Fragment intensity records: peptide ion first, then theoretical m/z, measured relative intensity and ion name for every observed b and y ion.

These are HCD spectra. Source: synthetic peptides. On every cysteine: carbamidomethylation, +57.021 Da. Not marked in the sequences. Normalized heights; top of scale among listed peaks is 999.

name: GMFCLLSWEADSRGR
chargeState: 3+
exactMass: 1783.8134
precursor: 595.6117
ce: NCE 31
Mz: [175.119, 189.069, 232.140, 238.140, 331.172, 336.138, 395.694, 475.274, 488.733, 496.168, 532.249, 588.791, 590.300, 609.252, 645.333, 661.338, 722.336, 725.349, 790.380, 798.883, 976.460, 1063.492]
height: [8, 103, 15, 52, 20, 55, 25, 97, 79, 8, 422, 666, 14, 5, 878, 26, 6, 957, 40, 999, 7, 8]
assignment: ["y1", "b2", "y2", "y4++", "y6++", "b3", "y7++", "y4", "y8++", "b4", "y9++", "y10++", "y5", "b5", "y11++", "y6", "b6", "y12++", "y7", "y13++", "y8", "y9"]

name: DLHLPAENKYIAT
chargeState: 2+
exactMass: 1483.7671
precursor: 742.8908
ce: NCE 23
Mz: [120.066, 191.103, 229.118, 304.187, 366.177, 467.250, 479.261, 509.769, 560.306, 576.314, 591.301, 595.345, 628.835, 647.351, 647.843, 683.362, 685.377, 709.388, 776.394, 838.430, 890.437, 909.468, 1006.520, 1018.532, 1119.604, 1181.595, 1294.679]
height: [13, 48, 10, 29, 688, 20, 999, 37, 11, 13, 281, 16, 256, 45, 728, 691, 112, 28, 56, 11, 44, 12, 837, 59, 123, 35, 24]
assignment: ["y1", "y2", "b2", "y3", "b3", "y4", "b4", "b9++", "y10++", "b5", "b10++", "y5", "y11++", "b6", "b11++", "b12++", "y12++", "y6", "b7", "y7", "b8", "y8", "y9", "b9", "y10", "b10", "b11"]

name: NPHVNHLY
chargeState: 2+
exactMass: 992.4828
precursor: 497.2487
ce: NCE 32
Mz: [182.081, 212.103, 295.165, 350.170, 391.701, 432.224, 440.227, 448.230, 546.267, 562.273, 645.336, 699.332, 782.394]
height: [275, 80, 371, 545, 999, 149, 238, 106, 145, 189, 181, 577, 191]
assignment: ["y1", "b2", "y2", "b6++", "y6++", "y3", "y7++", "b4", "y4", "b5", "y5", "b6", "y6"]

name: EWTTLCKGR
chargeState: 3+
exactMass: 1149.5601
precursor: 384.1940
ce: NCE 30
Mz: [175.119, 180.621, 232.140, 260.637, 317.179, 360.235, 367.703, 418.226, 520.266, 633.350, 734.398, 835.445]
height: [73, 14, 216, 232, 417, 312, 456, 547, 999, 593, 121, 15]
assignment: ["y1", "y3++", "y2", "y4++", "y5++", "y3", "y6++", "y7++", "y4", "y5", "y6", "y7"]

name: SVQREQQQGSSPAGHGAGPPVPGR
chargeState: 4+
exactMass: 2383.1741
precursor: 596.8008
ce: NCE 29
Mz: [165.100, 175.119, 187.108, 232.140, 263.161, 300.659, 311.687, 315.166, 329.193, 340.198, 364.688, 390.544, 419.555, 428.262, 428.717, 471.267, 472.757, 492.746, 501.267, 510.259, 521.257, 525.314, 536.786, 552.945, 564.773, 585.312, 588.279, 595.631, 600.310, 608.289, 622.367, 628.828, 672.344, 679.389, 686.003, 690.679, 700.855, 718.354, 728.369, 733.365, 737.361, 750.426, 764.884, 766.388, 789.374, 807.447, 817.885, 828.914, 853.404, 856.427, 881.914, 944.506, 984.486, 1001.528, 1041.507, 1169.617, 1215.571]
height: [11, 22, 327, 9, 4, 7, 72, 41, 371, 8, 81, 62, 7, 13, 177, 57, 88, 123, 64, 11, 64, 115, 33, 11, 30, 690, 50, 7, 92, 9, 139, 293, 244, 165, 11, 167, 999, 67, 621, 851, 10, 66, 163, 22, 25, 202, 7, 27, 8, 192, 40, 24, 16, 35, 9, 24, 8]
assignment: ["y3++", "y1", "b2", "y2", "y5++", "b5++", "y6++", "b3", "y3", "y7++", "b6++", "y13+++", "y14+++", "y4", "b7++", "b4", "y10++", "b8++", "y11++", "y17+++", "b9++", "y5", "y12++", "y18+++", "b10++", "y13++", "b18+++", "y19+++", "b5", "b11++", "y6", "y14++", "y15++", "y7", "b21+++", "y21+++", "y16++", "b22+++", "b6", "y22+++", "b23+++", "y8", "y17++", "y23+++", "b15++", "y9", "b16++", "y18++", "b17++", "b7", "b18++", "y10", "b8", "y11", "b9", "y13", "b11"]

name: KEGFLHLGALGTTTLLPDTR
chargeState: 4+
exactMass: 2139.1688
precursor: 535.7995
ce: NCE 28
Mz: [175.119, 244.627, 276.167, 301.169, 391.194, 488.246, 601.330, 612.840, 663.364, 713.888, 714.906, 770.430, 826.972]
height: [28, 255, 326, 54, 35, 999, 162, 51, 99, 309, 88, 200, 26]
assignment: ["y1", "y4++", "y2", "y5++", "y3", "y4", "y5", "b12++", "b13++", "b14++", "y14++", "b15++", "b16++"]

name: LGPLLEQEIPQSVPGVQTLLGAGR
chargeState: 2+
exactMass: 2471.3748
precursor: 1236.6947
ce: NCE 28
Mz: [175.119, 232.140, 268.166, 303.178, 360.199, 381.250, 473.283, 494.334, 586.367, 623.376, 687.415, 740.418, 751.435, 815.473, 880.477, 914.542, 971.563, 993.562, 1068.616, 1090.614, 1151.642, 1167.684, 1218.673, 1254.716, 1305.705, 1382.775, 1404.773, 1479.828, 1592.912, 1657.916, 1721.954, 1850.013, 1979.056]
height: [11, 43, 26, 19, 99, 44, 55, 77, 20, 89, 37, 11, 61, 61, 326, 6, 19, 579, 581, 11, 19, 49, 23, 58, 19, 18, 87, 999, 82, 8, 31, 22, 15]
assignment: ["y1", "y2", "b3", "y3", "y4", "b4", "y5", "b5", "y6", "b6", "y7", "y15++", "b7", "y8", "b8", "y9", "y10", "b9", "y11", "b10", "y22++", "y12", "b11", "y13", "b12", "y14", "b13", "y15", "y16", "b16", "y17", "y18", "y19"]